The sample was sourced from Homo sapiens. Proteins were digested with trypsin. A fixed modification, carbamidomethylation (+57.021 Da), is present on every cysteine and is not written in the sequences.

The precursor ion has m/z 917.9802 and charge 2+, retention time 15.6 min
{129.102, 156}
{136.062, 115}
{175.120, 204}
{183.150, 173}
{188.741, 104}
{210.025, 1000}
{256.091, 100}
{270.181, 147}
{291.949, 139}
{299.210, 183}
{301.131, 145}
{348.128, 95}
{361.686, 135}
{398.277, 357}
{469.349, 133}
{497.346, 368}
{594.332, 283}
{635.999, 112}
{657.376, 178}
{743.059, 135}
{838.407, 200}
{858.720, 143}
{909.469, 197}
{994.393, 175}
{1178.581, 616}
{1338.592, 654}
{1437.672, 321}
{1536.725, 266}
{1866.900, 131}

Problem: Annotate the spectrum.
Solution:
m/z 1178.581: y9
m/z 497.346: b5
m/z 398.277: b4
m/z 1437.672: y11
m/z 594.332: y4
m/z 175.120: y1
m/z 838.407: y6
m/z 909.469: prec-17(2+)
m/z 299.210: b3
m/z 657.376: b6
m/z 270.181: int AVV
m/z 469.349: a5

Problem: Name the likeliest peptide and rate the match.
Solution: {"KAVVVCPKDEDYKQR": 0.99}

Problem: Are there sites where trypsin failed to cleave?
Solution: The missed-cleavage count is 3, with no cut after K1, K8 and K13.

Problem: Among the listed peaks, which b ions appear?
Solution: b3, b4, b5 and b6.

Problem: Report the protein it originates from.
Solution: Heterogeneous nuclear ribonucleoprotein U (HNRNPU, Q00839), residues 602 to 616.

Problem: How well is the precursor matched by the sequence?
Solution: The calculated value is m/z 917.9776, and the resulting error is +2.8 ppm.